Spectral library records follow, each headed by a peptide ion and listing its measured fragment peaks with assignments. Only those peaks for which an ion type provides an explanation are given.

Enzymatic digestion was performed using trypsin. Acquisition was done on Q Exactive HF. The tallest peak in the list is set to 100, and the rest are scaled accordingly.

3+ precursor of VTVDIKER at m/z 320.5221
    157.109; 5 y1-H2O
    158.093; 6 y1-NH3
    173.128; 100 a2
    175.119; 61 y1
    183.113; 6 b2-H2O
    187.108; 100 int(VD-CO)
    201.123; 16 b2
    215.102; 16 int(VD)
    229.119; 10 int(DI)
    242.188; 5 int(IK)
    273.176; 5 y4 2+
    286.150; 4 y2-H2O
    304.161; 27 y2
    380.225; 6 y6 2+
    432.256; 82 y3
    545.341; 89 y4
    759.432; 20 y6
Certainty: 0.95

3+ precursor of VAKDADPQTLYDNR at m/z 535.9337
    136.076; 81 immonium Y
    141.102; 12 b3-H2O 2+
    143.117; 20 a2
    158.092; 12 y1-NH3
    171.112; 14 b2
    175.119; 56 y1
    272.134; 21 y2-NH3
    289.161; 100 y2
    315.167; 11 int(AKD)
    404.186; 13 y3
    412.181; 9 int(ADPQ)
    414.233; 8 b4
    430.191; 24 int(KDAD)
    567.250; 46 y4
    600.301; 32 b6
    680.337; 35 y5
    781.387; 37 y6
Certainty: 0.99